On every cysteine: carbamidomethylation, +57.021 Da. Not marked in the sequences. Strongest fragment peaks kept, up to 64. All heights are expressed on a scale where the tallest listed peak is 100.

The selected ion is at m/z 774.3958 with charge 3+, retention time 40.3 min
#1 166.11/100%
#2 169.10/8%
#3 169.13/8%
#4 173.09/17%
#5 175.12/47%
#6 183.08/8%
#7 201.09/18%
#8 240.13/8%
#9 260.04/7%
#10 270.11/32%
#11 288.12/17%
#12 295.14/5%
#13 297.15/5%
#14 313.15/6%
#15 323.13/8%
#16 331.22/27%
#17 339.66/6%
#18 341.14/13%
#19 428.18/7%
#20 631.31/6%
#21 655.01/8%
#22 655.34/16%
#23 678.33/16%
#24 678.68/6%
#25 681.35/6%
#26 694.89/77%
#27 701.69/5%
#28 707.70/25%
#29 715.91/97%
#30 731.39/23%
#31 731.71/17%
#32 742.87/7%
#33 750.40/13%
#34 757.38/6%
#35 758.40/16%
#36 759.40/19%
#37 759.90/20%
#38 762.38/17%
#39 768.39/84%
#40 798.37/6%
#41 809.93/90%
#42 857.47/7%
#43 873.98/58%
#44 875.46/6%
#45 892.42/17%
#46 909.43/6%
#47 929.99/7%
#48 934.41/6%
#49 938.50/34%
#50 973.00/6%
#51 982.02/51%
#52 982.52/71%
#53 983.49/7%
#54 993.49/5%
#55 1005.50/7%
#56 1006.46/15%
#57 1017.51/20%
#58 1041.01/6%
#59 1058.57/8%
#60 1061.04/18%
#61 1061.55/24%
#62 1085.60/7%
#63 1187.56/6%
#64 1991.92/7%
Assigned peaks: 175.12 [y1] | 331.22 [y2] | 166.11 [y2^2+] | 694.89 [y13^2+] | 759.40 [y14^2+] | 809.93 [y15^2+] | 873.98 [y16^2+] | 938.50 [y17^2+] | 982.02 [y18^2+] | 1017.51 [y19^2+] | 1061.04 [y20^2+] | 707.70 [y20^3+] | 201.09 [b2] | 288.12 [b3] | 892.42 [y8-17] | 1005.50 [y9-17] | 750.40 [y14-18^2+] | 929.99 [y17-17^2+] | 973.00 [y18-18^2+] | 183.08 [b2-18] | 270.11 [b3-18] | 341.14 [b4-18] | 428.18 [b5-18] | 173.09 [a2] | 768.39 [p-18^3+] | 759.90 [y14^2+ M+1] | 982.52 [y18^2+ M+1]
Candidates, best first:
* EASASEKTEPGVLLGTFSADRR (90%)
PTMs: none
Elemental formula: C98H161N29O36
Share of listed intensity explained: 68%
Bond coverage: 10 of 21
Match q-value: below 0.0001
Organism: Frankia alni
Stretches of unproven order: E1-A2, P10-D20

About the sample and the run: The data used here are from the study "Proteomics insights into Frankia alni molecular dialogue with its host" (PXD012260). The sample derives from Frankia alni ACN14a. Recorded for this sample: strain: ACN14a. Proteins were proteolysed with trypsin. Note that the instrument was Q Exactive.